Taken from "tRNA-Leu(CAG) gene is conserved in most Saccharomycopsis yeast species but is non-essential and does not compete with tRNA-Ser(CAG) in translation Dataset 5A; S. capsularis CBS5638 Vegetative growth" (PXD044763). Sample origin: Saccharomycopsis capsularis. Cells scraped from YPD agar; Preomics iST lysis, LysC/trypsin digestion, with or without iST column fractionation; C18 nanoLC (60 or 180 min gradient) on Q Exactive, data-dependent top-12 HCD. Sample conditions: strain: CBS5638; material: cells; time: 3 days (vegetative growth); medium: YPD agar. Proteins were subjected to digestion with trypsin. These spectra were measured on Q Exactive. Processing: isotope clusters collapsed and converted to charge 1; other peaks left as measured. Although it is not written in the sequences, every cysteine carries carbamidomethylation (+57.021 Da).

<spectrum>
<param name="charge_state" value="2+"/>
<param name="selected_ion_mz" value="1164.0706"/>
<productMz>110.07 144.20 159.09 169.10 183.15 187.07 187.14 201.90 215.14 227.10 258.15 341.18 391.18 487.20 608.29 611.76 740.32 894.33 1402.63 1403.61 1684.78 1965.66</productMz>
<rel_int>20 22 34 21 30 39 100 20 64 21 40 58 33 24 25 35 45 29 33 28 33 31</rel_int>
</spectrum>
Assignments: {"187.14": "a2", "215.14": "b2", "341.18": "b4-H2O", "740.32": "y5", "258.15": "y2-H2O", "187.07": "internal GE", "159.09": "imm(W)", "391.18": "y3", "1402.63": "y10", "169.10": "internal AP", "227.10": "internal EP", "110.07": "imm(H)"}
Candidates:
  TLGSVGEPIAPELWHWYDEK, probability 0.60
Neutral mass: 2326.127 Da